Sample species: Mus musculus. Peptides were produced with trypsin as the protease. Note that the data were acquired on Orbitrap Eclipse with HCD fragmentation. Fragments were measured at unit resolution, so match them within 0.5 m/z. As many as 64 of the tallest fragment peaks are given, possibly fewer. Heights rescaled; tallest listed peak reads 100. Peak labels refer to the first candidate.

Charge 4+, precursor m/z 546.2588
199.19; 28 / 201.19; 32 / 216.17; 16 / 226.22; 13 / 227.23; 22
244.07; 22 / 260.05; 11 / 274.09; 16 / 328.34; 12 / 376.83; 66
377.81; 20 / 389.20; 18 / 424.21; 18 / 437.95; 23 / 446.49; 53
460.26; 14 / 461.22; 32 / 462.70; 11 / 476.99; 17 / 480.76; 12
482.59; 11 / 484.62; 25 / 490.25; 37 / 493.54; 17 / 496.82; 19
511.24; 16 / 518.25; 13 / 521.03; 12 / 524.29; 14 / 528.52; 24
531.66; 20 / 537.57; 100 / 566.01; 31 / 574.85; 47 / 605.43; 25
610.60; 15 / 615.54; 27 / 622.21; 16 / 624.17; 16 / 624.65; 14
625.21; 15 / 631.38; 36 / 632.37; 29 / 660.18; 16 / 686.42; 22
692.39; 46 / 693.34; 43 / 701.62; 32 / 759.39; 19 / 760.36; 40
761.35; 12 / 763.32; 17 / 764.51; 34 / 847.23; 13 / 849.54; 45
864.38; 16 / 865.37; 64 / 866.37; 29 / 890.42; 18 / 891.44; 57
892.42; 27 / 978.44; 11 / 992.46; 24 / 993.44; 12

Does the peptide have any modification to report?
Yes: carbamidomethylation on C7.

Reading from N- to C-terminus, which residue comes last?
Arginine, symbol R.

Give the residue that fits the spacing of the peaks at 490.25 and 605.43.
They sit 115.18 apart, and that matches aspartate (D) (residue mass 115.03).

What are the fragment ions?
274.09 -> b(2), 389.20 -> y(3), 460.26 -> b(7)^2, 490.25 -> y(4), 566.01 -> b(9)-H2O^2, 574.85 -> b(9)^2, 605.43 -> y(5), 624.65 -> b(10)^2, 660.18 -> b(11)^2 or y(18)-H2O^3, 692.39 -> y(6), 759.39 -> b(6), 763.32 -> y(7), 847.23 -> b(15)^2, 864.38 -> y(8)

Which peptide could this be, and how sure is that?
WSPHHNC[Carbamidomethyl]TQVATASDTTLR
Probability correct: 99%

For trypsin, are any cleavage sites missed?
It has none.

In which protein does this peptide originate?
EARP and GARP complex-interacting protein 1 (Eipr1, Q8K0G5), residues 192 to 210.

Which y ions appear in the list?
y3, y4, y5, y6, y7 and y8.